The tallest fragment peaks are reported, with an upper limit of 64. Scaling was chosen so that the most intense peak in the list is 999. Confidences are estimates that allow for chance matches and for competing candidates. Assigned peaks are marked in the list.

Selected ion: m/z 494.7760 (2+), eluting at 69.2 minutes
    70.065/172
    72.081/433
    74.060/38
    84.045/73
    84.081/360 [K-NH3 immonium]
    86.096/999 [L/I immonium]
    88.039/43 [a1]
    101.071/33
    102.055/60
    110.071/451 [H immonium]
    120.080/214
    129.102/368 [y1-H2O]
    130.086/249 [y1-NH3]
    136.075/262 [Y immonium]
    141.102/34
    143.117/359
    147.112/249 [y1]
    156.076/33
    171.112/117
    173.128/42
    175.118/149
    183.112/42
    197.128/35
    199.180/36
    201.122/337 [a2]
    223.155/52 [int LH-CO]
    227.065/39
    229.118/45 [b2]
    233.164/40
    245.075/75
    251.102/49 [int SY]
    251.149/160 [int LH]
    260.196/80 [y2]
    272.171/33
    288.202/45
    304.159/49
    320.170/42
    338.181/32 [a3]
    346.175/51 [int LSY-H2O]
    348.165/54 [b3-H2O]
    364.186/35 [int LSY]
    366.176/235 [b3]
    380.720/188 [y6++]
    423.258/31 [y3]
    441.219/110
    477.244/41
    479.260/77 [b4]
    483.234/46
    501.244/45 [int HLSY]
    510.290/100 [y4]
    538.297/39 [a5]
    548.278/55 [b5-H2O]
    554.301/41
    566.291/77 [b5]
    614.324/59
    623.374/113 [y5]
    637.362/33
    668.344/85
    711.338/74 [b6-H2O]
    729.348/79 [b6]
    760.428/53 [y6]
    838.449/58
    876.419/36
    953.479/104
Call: DLHLSYLK
Certainty: 99%
PTMs: none
Theoretical neutral mass: 987.5389 Da
Intensity explained: 64%
Cleavages seen: 6 of 7
Protein's organism: Mytilus edulis
Observed mass: 987.537 Da
Residues the ladder does not order: D1-L2

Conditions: Species: Mytilus edulis. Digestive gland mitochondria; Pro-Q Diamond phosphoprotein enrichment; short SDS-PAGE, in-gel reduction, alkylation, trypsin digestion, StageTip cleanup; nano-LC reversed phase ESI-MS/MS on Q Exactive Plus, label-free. Sample details: material: digestive gland mitochondria; extract: phosphoprotein enrichment; treatment: normoxic control. Protein digestion was performed with trypsin.